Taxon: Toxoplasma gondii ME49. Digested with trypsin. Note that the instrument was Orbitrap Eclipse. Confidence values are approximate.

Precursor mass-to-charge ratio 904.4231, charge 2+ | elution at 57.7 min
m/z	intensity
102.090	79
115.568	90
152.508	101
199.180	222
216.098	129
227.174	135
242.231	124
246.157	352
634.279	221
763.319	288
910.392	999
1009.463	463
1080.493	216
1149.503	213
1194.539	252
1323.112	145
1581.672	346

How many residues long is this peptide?
It has 17 residues.

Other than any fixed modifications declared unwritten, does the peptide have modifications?
Modifications to report: none.

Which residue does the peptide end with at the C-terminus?
R (arginine).

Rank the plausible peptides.
LLSGDQNAVFESGEDAR (prob. 0.99)

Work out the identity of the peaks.
199.180 is a2; 227.174 is b2; 246.157 is y2; 634.279 is y6; 763.319 is y7; 910.392 is y8; 1009.463 is y9; 1080.493 is y10; 1194.539 is y11; 1581.672 is y15